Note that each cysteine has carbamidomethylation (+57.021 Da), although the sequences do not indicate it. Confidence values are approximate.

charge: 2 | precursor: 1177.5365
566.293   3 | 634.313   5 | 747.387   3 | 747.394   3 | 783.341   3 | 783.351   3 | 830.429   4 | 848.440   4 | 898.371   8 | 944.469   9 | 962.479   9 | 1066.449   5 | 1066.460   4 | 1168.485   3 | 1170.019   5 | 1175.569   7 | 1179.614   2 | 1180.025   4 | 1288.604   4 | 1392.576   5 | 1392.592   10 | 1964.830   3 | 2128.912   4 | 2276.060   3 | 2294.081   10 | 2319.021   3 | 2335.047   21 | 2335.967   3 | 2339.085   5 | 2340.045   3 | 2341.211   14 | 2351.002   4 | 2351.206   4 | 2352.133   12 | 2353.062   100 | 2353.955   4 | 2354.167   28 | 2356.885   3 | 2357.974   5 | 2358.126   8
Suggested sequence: IIYEDLTNPDNPAN[+0.9840]GCFQSGK
Estimated confidence: fairly high
Also possible: -
Mods: deamidation on N14 | Theoretical neutral mass: 2353.0532 Da | Precursor error: +2.2 ppm | Explained intensity: 20% | Backbone bonds with an ion: 9 of 20 | Order taken from the database: I1-Y3, E4-D5, P9-N11, P12-A13, G15-C16, F17-K21
Explained peaks: 566.29 = y5 | 634.31 = b5 | 747.39 = b6 | 783.34 = y7 | 830.43 = b7-H2O | 848.44 = b7 | 898.37 = y8 | 944.47 = b8-H2O | 962.48 = b8 | 1066.46 = y10 | 1288.60 = b11 | 1392.59 = y13 | 1964.83 = y18

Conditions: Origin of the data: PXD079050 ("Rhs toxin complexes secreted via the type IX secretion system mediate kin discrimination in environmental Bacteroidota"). The specimen is from Chryseobacterium nematophagum. Sample details: material: culture supernatant (secreted proteins); genotype: wild type; time: overnight culture; extract: TCA precipitation. The protease here was trypsin. Mass spectrometer: timsTOF HT.